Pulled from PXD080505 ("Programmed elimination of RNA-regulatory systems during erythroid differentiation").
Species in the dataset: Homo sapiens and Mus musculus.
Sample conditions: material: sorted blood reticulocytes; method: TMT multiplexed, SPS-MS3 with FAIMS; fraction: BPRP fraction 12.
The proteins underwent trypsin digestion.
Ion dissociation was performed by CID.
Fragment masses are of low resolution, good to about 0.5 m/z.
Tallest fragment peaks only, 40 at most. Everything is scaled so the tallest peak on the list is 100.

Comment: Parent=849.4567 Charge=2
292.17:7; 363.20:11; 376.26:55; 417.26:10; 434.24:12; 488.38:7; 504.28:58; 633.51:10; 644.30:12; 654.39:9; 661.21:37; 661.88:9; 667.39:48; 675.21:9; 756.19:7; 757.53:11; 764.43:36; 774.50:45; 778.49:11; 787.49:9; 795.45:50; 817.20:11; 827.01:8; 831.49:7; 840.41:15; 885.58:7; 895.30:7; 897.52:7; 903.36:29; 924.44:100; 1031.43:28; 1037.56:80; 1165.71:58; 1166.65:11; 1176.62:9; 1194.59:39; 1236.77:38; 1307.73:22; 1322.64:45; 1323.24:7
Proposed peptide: VAGYAAQLEQYQK[+229.1629] (prob. 99%)
PTMs: a TMT 6/10/11-plex tag on K13 | Calculated mass: 1696.8987 Da | Matched intensity: 87% | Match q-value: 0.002 | From protein: Alpha-soluble NSF attachment protein (Napa, Q9DB05) | Position in protein: 168-180 | Taxon: Mus musculus
Annotated peaks: 376.26 y1 | 504.28 y2 | 667.39 y3 | 795.45 y4 | 924.44 y5 | 1037.56 y6 | 1165.71 y7 | 1236.77 y8 | 1307.73 y9 | 654.39 y9²⁺ | 764.43 y11²⁺ | 661.21 b7 | 774.50 b8 | 903.36 b9 | 1031.43 b10 | 1194.59 b11 | 1322.64 b12 | 778.49 y4-NH3 | 644.30 b7-NH3 | 885.58 b9-H2O | 1176.62 b11-H2O | 363.20 a4 | 434.24 a5 | 840.41 prec-H2O²⁺ | 1166.65 y7 iso1